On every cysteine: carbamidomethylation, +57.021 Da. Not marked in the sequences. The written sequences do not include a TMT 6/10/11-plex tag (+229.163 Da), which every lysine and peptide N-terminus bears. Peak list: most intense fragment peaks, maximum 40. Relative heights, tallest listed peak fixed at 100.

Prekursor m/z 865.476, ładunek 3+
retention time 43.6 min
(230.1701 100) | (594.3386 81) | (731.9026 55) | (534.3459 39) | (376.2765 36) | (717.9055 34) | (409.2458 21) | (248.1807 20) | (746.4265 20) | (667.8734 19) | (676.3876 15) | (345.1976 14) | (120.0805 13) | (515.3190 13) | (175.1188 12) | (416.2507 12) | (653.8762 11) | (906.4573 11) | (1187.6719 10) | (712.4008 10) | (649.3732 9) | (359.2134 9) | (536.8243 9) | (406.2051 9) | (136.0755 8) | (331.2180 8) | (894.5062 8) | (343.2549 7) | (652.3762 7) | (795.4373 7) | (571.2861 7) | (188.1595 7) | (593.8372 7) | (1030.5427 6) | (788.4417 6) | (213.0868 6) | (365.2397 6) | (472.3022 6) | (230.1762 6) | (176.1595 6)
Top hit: DLKQEDFQLLCPDGTK
Match confidence: 0.99
Formula: C106[13C]12H191N24[15N]3O35S
Intensity explained: 63%
Backbone bonds with an ion: 12 of 15
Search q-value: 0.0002
Order not fixed by the main ion series: L2-Q4, G14-T15
Fragment matches:
230.1701 → cleaved tag
594.3386 → b6^2+
731.9026 → b8^2+
534.3459 → y3
376.2765 → y1
746.4265 → y5
667.8734 → b7^2+
345.1976 → b1
120.0805 → immonium F
906.4573 → y6
1187.6719 → b6
649.3732 → y4
536.8243 → b5^2+
788.4417 → b9^2+
213.0868 → internal PD
472.3022 → b4^2+

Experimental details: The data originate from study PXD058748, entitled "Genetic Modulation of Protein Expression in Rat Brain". Sample: Rattus norvegicus. Experimental condition: material: whole brain. Proteins were digested with trypsin. Instrument: Orbitrap Fusion; fragmentation: HCD.